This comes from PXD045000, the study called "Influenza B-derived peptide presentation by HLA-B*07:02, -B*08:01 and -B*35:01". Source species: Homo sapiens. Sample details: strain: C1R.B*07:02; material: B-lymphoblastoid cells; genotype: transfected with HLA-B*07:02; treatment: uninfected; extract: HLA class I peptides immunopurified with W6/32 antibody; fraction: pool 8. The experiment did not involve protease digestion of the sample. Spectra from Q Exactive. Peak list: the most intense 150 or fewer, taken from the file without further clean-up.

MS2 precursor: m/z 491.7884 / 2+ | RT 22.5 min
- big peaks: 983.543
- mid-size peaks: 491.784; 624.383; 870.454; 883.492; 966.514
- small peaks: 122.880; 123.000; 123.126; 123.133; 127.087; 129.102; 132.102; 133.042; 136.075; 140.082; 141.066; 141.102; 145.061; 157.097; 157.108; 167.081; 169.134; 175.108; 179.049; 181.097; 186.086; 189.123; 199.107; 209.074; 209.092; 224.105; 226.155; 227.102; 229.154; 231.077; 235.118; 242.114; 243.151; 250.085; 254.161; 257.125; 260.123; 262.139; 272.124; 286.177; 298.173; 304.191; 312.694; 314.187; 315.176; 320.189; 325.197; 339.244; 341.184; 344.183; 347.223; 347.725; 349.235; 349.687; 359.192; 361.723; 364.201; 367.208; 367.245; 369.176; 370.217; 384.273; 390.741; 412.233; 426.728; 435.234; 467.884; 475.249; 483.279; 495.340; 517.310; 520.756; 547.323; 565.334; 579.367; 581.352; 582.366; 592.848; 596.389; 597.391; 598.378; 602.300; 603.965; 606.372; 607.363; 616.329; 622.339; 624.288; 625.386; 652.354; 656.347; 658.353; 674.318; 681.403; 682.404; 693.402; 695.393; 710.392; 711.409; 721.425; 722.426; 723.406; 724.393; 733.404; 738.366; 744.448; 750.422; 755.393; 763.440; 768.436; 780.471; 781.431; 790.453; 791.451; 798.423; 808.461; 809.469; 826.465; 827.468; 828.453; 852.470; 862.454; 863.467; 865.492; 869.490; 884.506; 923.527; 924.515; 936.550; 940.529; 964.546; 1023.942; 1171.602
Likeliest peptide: RPLKEPSGV (90%)
Modified residues: none; Chemical formula: C43H75N13O13; Precursor error: +1.5 ppm; Bond coverage: 8 of 8; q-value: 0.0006; Observed mass: 981.562 Da
Matched peaks:
491.784: p 2+
624.383: b5
865.492: b8
808.461: b7
359.192: y4
495.340: b4
826.465: y8
606.372: b5-H2O
483.279: p-NH3 2+
790.453: b7-H2O
711.409: y7-H2O
596.389: a5
367.245: b3
175.108: y2
157.097: y2-H2O
262.139: y3
254.161: b2
312.694: b5 2+
616.329: y6
341.184: y4-H2O
780.471: a7
791.451: b7-H2O isotope
349.235: b3-H2O
809.469: b7 isotope
625.386: b5 isotope
827.468: y8 isotope
597.391: a5 isotope